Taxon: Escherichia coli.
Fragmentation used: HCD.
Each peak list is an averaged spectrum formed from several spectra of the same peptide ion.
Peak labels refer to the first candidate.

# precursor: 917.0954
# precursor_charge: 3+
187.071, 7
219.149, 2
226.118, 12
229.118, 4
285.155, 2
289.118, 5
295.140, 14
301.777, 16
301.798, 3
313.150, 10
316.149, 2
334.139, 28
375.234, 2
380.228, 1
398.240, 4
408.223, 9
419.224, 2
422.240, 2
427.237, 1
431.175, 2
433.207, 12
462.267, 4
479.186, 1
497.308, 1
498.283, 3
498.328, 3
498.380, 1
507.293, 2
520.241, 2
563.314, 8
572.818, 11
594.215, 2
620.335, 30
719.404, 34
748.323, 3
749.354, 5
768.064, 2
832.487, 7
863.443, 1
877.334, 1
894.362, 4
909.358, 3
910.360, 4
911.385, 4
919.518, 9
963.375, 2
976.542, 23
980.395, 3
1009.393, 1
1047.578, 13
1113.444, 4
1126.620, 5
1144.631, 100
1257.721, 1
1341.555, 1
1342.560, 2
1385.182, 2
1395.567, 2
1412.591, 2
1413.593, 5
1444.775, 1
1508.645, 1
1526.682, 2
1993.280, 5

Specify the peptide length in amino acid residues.
Peptide length = 26 residues.

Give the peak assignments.
187.071	b2
226.118	int(PAG)
229.118	int(LD)
313.150	int(PAGS)
334.139	b3
375.234	y3
433.207	b4
462.267	y4
479.186	int(SNNY)
520.241	b5
563.314	y5
572.818	y12++
620.335	y6
719.404	y7
748.323	b7
832.487	y8
894.362	b8-NH3
911.385	b8
919.518	y9
976.542	y10
1009.393	b9-NH3
1047.578	y11
1126.620	y12-H2O
1144.631	y12
1257.721	y13

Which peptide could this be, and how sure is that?
DAFVSNNYDS[Phospho]LDALPAGSIVGTSSLR 95%

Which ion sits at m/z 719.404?
The signal at m/z 719.404 corresponds to y7, namely the last 7 residues (VGTSSLR), charge 1+.

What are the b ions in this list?
b2, b3, b4, b5, b7 and b8.

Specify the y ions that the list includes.
y3, y4, y5, y6, y7, y8, y9, y10, y11, y12 and y13.